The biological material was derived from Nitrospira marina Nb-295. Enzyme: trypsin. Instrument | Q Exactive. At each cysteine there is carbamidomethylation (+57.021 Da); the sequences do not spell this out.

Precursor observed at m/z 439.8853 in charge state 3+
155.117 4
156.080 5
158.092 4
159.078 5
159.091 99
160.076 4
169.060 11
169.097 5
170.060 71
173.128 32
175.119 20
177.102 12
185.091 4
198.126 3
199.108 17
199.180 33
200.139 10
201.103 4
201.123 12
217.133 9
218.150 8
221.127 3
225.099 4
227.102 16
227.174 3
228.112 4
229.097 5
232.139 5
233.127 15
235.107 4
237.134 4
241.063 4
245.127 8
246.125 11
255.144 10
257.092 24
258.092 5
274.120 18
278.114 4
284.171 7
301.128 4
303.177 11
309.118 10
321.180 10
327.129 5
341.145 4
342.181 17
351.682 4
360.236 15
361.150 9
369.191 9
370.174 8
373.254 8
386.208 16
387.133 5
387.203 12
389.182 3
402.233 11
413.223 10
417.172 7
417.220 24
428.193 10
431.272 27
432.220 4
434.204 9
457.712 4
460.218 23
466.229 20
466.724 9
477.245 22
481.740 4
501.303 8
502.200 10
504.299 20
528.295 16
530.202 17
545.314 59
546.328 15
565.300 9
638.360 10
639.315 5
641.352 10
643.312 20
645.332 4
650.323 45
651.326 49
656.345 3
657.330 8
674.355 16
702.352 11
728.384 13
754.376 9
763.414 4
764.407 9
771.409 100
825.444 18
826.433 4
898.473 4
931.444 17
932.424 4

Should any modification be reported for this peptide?
Nope.

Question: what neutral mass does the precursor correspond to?
Computed: 1316.634 Da. Method: (m/z − 1.00728) × 3.

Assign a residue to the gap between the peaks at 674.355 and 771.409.
The observed gap, 97.054, agrees with the residue mass of proline (P), 97.053.

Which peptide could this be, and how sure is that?
WSLCPENAGRK
Chance of being right: 99%
Other candidates: none close

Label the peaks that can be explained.
771.409 y7, 159.091 Imm-W, 545.314 y5, 431.272 y4, 466.229 y8++, 274.120 b2, 931.444 y8, 386.208 y7++, 528.295 y5-NH3, 674.355 y6, 360.236 y3, 387.203 b3, 246.125 a2, 434.204 precursor-NH3+++, 369.191 b3-H2O, 754.376 y7-NH3, 657.330 y6-NH3, 387.133 internal-CPE, 457.712 y8-NH3++, 341.145 internal-PEN, 656.345 y6-H2O

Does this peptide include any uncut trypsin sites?
1 left uncut: after R10.

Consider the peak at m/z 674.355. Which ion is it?
The annotation at m/z 674.355 is y6, which stands for the last 6 residues (ENAGRK), charge 1+.

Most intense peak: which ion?
The signal at m/z 771.409 is annotated y7: the last 7 residues (PENAGRK), charge 1+.